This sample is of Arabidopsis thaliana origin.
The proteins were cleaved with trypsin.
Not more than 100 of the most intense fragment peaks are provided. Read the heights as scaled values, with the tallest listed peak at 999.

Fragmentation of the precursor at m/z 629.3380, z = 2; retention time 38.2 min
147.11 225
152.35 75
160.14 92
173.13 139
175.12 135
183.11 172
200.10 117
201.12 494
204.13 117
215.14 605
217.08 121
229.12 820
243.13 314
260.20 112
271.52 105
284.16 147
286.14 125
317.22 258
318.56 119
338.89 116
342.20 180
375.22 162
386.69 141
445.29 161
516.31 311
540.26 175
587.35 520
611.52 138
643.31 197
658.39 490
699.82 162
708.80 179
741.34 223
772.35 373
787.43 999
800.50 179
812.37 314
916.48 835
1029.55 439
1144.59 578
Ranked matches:
* IDLEEAAAQLGK: 99%
Chemical formula: C54H92N14O20
Matched intensity: 65%
Backbone bonds with an ion: 10 of 11
From protein: Probable adenylate kinase 6, chloroplastic (At2g39270, Q84JF7)
Stretches of unproven order: A8-Q9
Identified fragments:
147.11  y1 +K
204.13  y2 +G
317.22  y3 +L
516.31  y5 +AQ
587.35  y6 +A
658.39  y7 +A
787.43  y8 +E
916.48  y9 +E
1029.55  y10 +L
1144.59  y11 +D
229.12  b2 +ID
342.20  b3 +L
201.12  a2
200.10  int AQ
215.14  int LE-CO
243.13  int LE